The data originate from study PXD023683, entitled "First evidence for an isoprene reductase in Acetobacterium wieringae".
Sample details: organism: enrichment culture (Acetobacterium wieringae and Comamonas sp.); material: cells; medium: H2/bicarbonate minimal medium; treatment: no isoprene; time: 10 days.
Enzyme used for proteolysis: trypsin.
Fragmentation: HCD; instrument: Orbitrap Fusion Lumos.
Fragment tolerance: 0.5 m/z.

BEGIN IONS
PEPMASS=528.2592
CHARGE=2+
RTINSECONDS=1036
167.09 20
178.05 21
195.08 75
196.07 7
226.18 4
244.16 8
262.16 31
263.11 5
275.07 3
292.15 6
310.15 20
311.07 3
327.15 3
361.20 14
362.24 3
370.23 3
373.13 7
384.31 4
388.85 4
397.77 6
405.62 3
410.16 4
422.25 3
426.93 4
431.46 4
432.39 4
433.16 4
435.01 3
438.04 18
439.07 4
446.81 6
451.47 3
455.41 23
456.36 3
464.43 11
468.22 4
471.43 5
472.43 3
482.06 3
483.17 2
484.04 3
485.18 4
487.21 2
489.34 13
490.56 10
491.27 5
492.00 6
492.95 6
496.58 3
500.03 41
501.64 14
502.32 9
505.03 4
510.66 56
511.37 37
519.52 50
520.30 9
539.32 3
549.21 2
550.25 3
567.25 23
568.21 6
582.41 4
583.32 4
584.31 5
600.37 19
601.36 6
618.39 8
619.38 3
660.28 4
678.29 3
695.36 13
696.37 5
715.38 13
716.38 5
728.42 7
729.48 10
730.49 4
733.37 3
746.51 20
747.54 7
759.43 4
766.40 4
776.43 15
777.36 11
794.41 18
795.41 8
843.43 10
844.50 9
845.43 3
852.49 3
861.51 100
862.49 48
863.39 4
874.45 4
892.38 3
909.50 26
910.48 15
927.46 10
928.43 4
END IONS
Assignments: 861.51 y7; 195.08 b2; 519.52 prec-H2O 2+; 862.49 y7 M+1; 500.03 y8 2+; 262.16 y2; 909.50 b8; 567.25 b5; 455.41 b8 2+; 310.15 b3; 746.51 y6; 167.09 a2; 600.37 y5-H2O; 794.41 b7; 776.43 b7-H2O; 910.48 b8 M+1; 361.20 y3; 695.36 b6; 489.34 y4; 843.43 y7-H2O; 618.39 y5; 795.41 b7 M+1; 244.16 y2-H2O; 728.42 y6-H2O; 747.54 y6 M+1; 292.15 b3-H2O; 568.21 b5 M+1; 696.37 b6 M+1; 892.38 b8-NH3; 550.25 b5-NH3; 678.29 b6-NH3; 362.24 y3 M+1; 619.38 y5 M+1; 549.21 b5-H2O
Matches:
#1 GHDQEKVDK - 0.99
Modifications: none | Molecular formula: C43H70N14O17 | Calculated mass: 1054.5043 Da | Matched intensity: 60% | Backbone bonds with an ion: 8 of 8 | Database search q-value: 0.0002 | Measured neutral mass: 1054.504 Da